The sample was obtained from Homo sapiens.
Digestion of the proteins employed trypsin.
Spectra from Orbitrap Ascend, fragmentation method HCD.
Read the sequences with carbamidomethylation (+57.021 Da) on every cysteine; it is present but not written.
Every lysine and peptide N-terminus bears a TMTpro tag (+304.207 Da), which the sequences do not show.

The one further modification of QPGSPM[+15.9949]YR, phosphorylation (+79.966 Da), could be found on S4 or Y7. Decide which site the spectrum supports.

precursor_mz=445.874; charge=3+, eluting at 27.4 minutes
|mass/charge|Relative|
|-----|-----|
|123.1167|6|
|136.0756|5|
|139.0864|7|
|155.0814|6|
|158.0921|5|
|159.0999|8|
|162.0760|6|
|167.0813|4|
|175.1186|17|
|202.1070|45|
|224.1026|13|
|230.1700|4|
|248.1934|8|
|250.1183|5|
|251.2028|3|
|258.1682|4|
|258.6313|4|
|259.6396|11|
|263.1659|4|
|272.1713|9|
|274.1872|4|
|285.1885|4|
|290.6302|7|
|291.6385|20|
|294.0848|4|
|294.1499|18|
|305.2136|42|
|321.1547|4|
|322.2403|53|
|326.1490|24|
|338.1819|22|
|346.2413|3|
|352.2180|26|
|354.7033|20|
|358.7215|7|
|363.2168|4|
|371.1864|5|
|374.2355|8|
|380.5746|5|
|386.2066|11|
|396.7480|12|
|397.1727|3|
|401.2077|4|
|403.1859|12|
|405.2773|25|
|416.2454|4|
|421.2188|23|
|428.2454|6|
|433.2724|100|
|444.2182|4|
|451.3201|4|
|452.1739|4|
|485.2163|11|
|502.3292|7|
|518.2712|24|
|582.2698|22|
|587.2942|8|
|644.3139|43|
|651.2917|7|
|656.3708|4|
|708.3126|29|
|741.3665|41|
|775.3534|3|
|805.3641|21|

The position is S4, as in QPGS[+79.9663]PM[+15.9949]YR. The ion evidence from y4++ at 291.6385, y2 at 338.1819 and y4 at 582.2698 matches a modified S4 and not a modification on Y7.

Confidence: 99%
Matched peaks: imm. Y (136.08), y1-NH3 (158.09), y1 (175.12), y4-CH4SO++ (259.64), y4++ (291.64), whole tag (305.21), y2-NH3 (321.15), y5-H3PO4++ (326.15), y2 (338.18), y7-H3PO4++ (403.19), a1 (405.28), y3-CH4SO (421.22), b1 (433.27), y7++ (452.17), y3 (485.22), a2 (502.33), y4-CH4SO (518.27), y4 (582.27), y5-H3PO4 (651.29), b4-H3PO4 (656.37), y6-H3PO4 (708.31), y7-H3PO4 (805.36)